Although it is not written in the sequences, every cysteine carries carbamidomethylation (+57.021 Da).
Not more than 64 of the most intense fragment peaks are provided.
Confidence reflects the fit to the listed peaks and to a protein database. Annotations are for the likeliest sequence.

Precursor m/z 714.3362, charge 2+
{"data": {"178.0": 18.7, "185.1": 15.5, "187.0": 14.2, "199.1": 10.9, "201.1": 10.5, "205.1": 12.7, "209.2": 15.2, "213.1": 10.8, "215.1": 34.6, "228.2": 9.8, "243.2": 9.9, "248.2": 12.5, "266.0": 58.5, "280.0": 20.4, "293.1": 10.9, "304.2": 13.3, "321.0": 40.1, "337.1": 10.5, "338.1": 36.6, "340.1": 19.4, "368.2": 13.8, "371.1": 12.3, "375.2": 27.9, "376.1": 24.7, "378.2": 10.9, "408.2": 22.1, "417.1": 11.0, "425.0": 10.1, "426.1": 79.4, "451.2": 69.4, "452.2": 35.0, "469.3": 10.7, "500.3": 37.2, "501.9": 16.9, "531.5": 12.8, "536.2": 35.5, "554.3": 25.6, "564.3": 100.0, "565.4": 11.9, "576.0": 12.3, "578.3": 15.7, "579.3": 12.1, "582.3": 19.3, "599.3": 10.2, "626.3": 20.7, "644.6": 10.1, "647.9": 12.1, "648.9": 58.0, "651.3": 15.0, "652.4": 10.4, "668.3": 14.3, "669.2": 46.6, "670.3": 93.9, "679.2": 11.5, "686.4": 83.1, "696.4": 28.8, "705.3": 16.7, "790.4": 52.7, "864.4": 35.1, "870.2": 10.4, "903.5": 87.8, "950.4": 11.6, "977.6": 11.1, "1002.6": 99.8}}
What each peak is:
ion	m/z
b5	564.3
b9	1002.6
b8	903.5
y3	426.1
b4	451.2
y2	266.0
b7	790.4
b3	338.1
y7	864.4
precursor-H2O²⁺	705.3
b2	209.2
b5 M+1	565.4
y8	977.6
Match: AHEILPELVCCS - near certain, 99%
Molecular formula: C60H98N16O20S2; Theoretical neutral mass: 1426.6585 Da

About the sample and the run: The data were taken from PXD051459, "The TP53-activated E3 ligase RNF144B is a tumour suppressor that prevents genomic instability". The material is from Mus musculus. The peptides come from proteins digested with trypsin. Data were collected with HCD fragmentation on Orbitrap Eclipse. Fragment masses are of low resolution, good to about 0.5 m/z.